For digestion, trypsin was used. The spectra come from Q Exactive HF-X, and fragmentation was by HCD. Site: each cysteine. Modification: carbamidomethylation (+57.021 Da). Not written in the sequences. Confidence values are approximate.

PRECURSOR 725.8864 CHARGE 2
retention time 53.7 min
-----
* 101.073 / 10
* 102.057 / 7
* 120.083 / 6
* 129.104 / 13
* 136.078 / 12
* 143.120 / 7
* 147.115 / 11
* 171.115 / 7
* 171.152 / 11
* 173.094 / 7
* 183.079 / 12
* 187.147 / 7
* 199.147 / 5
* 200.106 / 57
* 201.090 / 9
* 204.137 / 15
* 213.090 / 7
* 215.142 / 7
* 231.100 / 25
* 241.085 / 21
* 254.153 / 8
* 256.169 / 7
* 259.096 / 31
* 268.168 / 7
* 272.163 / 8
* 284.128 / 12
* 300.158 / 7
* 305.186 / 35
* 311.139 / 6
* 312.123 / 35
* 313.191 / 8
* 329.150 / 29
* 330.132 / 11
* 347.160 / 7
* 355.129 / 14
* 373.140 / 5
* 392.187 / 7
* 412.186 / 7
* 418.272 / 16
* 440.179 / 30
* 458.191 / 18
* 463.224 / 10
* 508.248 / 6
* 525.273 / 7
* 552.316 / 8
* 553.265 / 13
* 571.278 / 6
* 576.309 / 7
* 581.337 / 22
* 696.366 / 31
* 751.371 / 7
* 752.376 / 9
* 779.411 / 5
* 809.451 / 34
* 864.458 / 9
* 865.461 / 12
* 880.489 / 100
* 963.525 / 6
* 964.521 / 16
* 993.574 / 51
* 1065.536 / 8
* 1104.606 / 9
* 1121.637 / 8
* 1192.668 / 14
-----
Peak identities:
y1 +K: 147.115
y2 +G: 204.137
y3 +T: 305.186
y4 +L: 418.272
y5 +Y: 581.337
y6 +D: 696.366
y7 +I: 809.451
y8 +A: 880.489
y9 +I: 993.574
y10 +Q: 1121.637
y11 +A: 1192.668
b2 +EE: 259.096
b3 +A: 330.132
b4 +Q: 458.191
b5 +I: 571.278
y1-H2O: 129.104
y10-NH3: 1104.606
y10-H2O(2+): 552.316
b2-H2O: 241.085
b3-H2O: 312.123
b4-H2O: 440.179
b5-H2O: 553.265
a1: 102.057
a2: 231.100
internal LT-CO: 187.147
internal AQ: 200.106
internal LT: 215.142
internal LTG-H2O: 254.153
internal LTG: 272.163
internal AID: 300.158
internal EAQ-H2O: 311.139
internal AQI: 313.191
internal EAQ: 329.150
internal IDY: 392.187
internal AIDY: 463.224
Imm-Q: 101.073
Imm-Y: 136.078
Possible identities:
* EEAQIAIDYLTGK - 99%
Intensity explained: 77%
Bonds covered: 11 of 12
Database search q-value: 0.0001
Species: Carnobacterium maltaromaticum
Probably mixed in: EAGDIVILDDNFK (2+), giving b2 201.090, b4 373.140, y6 751.371, y7 864.458, y8 963.525